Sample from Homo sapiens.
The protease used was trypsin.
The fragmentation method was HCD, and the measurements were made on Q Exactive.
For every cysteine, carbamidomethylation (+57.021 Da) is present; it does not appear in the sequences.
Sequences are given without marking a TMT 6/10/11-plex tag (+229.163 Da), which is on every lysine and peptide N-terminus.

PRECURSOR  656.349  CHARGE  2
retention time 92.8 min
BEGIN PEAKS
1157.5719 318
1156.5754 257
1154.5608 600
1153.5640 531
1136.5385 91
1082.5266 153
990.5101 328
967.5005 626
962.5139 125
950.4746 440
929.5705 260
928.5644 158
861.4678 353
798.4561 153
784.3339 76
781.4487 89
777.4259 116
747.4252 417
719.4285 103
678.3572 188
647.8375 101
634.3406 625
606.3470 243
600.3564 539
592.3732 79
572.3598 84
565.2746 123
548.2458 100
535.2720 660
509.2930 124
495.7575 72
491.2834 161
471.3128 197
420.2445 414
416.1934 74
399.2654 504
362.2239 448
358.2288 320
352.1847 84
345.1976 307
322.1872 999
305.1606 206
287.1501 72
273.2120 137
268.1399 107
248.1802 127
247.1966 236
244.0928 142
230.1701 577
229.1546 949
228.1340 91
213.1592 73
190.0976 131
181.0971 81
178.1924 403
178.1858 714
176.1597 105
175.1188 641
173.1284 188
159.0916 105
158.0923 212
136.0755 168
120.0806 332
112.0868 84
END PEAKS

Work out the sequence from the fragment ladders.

Precursor m/z 656.349 at 2+ works out to 1310.683 Da neutral mass.

y ions, from the C-terminus, starting at water plus a proton (19.018):
y1 175.1188: +156.1010 = R
y2 322.1872: +147.0684 = F
y4 565.2746: +243.0874 = maybe D + Q, or E + N, or G + W; order not shown
y5 678.3572: +113.0826 = L/I
y6 777.4259: +99.0687 = V
y7 967.5005: +190.0746 = W(+3.99)
From the end of the y ladder to the whole peptide (MH+): 344.19 = D with the terminal +229.16

The b ions, taken from the N-terminus, build up from a proton (1.007):
b1 345.1976: +344.1903 = D with the terminal +229.16
b2 535.2720: +190.0744 = W(+3.99)
b3 634.3406: +99.0686 = V
b4 747.4252: +113.0846 = L/I
b5 861.4678: +114.0426 = N
b6 990.5101: +129.0423 = E
Delta (MH+ - H2O - last b): 303.17 = maybe F + R; order not shown

Answer: the peptide is DW(kyn)VLNEFR, with calculated mass 1310.682 Da. The steps do not tell L from I, so the letters chosen there are not shown by the ladders.

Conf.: fairly high
Explained peaks: 175.1188 y1+ | 322.1872 y2+ | 565.2746 y4+ | 678.3572 y5+ | 777.4259 y6+ | 967.5005 y7+ | 345.1976 b1+ | 535.2720 b2+ | 634.3406 b3+ | 747.4252 b4+ | 861.4678 b5+ | 990.5101 b6+ | 158.0923 y1-NH3+ | 305.1606 y2-NH3+ | 548.2458 y4-NH3+ | 950.4746 y7-NH3+ | 606.3470 a3+ | 719.4285 a4+ | 962.5139 a6+ | 647.8375 parent-NH3++ | 213.1592 internal VL | 228.1340 internal LN | 244.0928 internal NE | 112.0868 imm R-NH3 | 120.0806 imm F | 159.0916 imm W | 230.1701 whole tag